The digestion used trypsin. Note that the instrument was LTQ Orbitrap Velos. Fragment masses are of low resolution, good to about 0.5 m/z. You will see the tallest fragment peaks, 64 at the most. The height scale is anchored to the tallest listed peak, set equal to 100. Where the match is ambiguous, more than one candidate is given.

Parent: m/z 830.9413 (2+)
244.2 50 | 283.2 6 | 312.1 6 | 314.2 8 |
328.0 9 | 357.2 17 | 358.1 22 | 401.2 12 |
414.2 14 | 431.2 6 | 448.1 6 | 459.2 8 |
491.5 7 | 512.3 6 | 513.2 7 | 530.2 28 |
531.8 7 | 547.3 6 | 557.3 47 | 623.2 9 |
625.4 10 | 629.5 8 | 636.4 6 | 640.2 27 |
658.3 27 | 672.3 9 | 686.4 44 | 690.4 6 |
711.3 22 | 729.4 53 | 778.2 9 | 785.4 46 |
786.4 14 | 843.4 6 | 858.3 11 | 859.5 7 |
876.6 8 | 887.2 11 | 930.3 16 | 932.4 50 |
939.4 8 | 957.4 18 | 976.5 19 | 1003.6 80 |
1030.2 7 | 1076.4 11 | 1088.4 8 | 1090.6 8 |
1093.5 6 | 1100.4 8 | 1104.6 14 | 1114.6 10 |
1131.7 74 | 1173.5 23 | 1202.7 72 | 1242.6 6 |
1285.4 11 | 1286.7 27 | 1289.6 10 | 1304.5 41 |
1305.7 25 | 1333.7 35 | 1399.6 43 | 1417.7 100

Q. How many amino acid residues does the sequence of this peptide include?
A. It has 15 residues.

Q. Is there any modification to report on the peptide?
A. No, nothing to report.

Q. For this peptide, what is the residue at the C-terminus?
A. K, that is, lysine.

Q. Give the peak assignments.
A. y2 +PK 244.2 | y3 +I 357.2 | y5 +SL 557.3 | y6 +E 686.4 | y7 +V 785.4 | y8 +F 932.4 | y9 +A 1003.6 | y10 +Q 1131.7 | y11 +A 1202.7 | y12 +M 1333.7 | b3 +TPE 328.0 | b4 +M 459.2 | b5 +A 530.2 | b6 +Q 658.3 | b7 +A 729.4 | b10 +FVE 1104.6 | b12 +SL 1304.5 | b13 +I 1417.7 | y10-NH3 1114.6 | b5-H2O 512.3 | b5-NH3 513.2 | b6-H2O 640.2 | b7-H2O 711.3 | b8-H2O 858.3 | b9-H2O 957.4 | b11-H2O 1173.5 | b12-H2O 1286.7 | b13-H2O 1399.6 | a4 431.2 | y7 M+1 786.4 | b8-H2O M+1 859.5 | b12 M+1 1305.7

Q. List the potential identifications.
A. TPEMAQAFVESLIPK
Confidence: 99%
Competing matches: none found

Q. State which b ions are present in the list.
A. b3, b4, b5, b6, b7, b10, b12 and b13.